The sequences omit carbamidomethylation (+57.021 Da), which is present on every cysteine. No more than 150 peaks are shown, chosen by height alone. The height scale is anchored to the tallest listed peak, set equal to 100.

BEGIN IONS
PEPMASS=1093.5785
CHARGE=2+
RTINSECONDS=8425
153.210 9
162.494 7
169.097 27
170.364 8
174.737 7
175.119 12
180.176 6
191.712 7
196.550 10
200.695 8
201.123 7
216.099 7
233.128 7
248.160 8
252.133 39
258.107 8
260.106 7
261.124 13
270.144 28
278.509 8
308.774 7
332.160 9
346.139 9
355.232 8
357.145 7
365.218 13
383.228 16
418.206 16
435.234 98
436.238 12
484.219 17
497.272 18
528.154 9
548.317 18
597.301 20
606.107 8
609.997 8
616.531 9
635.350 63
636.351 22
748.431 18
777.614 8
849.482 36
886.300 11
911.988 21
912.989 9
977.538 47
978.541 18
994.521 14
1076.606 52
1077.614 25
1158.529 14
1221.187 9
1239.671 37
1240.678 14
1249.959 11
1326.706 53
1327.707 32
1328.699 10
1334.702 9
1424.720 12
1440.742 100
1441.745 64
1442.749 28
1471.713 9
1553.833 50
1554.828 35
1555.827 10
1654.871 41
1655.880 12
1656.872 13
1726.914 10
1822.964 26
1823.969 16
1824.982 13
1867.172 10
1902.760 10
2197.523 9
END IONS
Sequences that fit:
* LSYPATLNSYVQTISLPYR	99%
Modifications: none | Mass error: +0.2 ppm | Intensity explained: 77% | Bond coverage: 15 of 18 | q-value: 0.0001 | Source protein: trypsin (LOC115578952, A0A671W1D8) | Protein positions: 111-129 | Observed mass: 2185.142 Da | Order not fixed by the main ion series: L1-S2, P4-A5, P17-Y18
Peak annotations:
- 169.10: int. PA
- 175.12: y(1)
- 201.12: b(2)
- 233.13: int. YP-28
- 252.13: int. PAT-18
- 261.12: int. YP
- 270.14: int. PAT
- 332.16: int. YPA
- 383.23: int. PATL
- 418.21: y(3)-17
- 435.23: y(3)
- 436.24: y(3) iso1
- 497.27: int. PATLN
- 548.32: y(4)
- 635.35: y(5)
- 636.35: y(5) iso1
- 748.43: y(6)
- 849.48: y(7)
- 911.99: y(16)^2
- 977.54: y(8)
- 978.54: y(8) iso1
- 1076.61: y(9)
- 1077.61: y(9) iso1
- 1239.67: y(10)
- 1240.68: y(10) iso1
- 1326.71: y(11)
- 1327.71: y(11) iso1
- 1328.70: y(11) iso2
- 1440.74: y(12)
- 1441.75: y(12) iso1
- 1442.75: y(12) iso2
- 1553.83: y(13)
- 1554.83: y(13) iso1
- 1555.83: y(13) iso2
- 1654.87: y(14)
- 1655.88: y(14) iso1
- 1656.87: y(14) iso2
- 1822.96: y(16)
- 1823.97: y(16) iso1
- 1824.98: y(16) iso2

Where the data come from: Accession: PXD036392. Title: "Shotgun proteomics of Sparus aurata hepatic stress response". Sample organism: Sparus aurata. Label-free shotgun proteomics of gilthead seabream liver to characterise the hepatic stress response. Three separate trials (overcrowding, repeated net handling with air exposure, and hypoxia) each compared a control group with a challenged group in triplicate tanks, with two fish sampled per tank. The sample: material: liver; trial: net handling; time: 45 days. Proteolytic enzyme: trypsin. The instrument used was Q Exactive.